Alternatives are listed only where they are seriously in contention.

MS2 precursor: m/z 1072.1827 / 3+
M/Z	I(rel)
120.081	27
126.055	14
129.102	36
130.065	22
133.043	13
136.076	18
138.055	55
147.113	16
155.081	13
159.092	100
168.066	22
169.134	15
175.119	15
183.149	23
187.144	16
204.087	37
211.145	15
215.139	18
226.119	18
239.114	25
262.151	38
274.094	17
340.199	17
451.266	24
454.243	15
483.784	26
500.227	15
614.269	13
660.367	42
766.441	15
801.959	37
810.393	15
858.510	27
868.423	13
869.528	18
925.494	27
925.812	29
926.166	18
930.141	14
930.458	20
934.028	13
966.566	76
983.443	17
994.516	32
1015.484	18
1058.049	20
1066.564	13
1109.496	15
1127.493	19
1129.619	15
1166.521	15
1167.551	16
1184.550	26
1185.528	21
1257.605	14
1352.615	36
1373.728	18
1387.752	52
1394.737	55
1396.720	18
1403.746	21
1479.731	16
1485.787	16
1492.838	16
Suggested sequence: LDKWSNHLPIC(cam)DPFSC(cam)DYPPADGGLIVK
Certainty: 60%
Could also be: another sequence or form, probability 40%
Neutral mass: 3213.526 Da
Ion assignments:
m/z 120.08: F immonium
m/z 129.10: y1-H2O
m/z 133.04: C(cam) immonium
m/z 136.08: Y immonium
m/z 147.11: y1
m/z 159.09: W immonium
m/z 483.78: y10 2+
m/z 868.42: y16 2+
m/z 966.57: y10
m/z 994.52: b8
m/z 1129.62: y11
m/z 1167.55: y21 2+
m/z 1479.73: b12

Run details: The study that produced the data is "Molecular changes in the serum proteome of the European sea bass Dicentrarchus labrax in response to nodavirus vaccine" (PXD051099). The sample material stems from Dicentrarchus labrax. The sample: material: blood serum. The protease here was trypsin. The mass spectrometer used for acquisition was Orbitrap Exploris 480.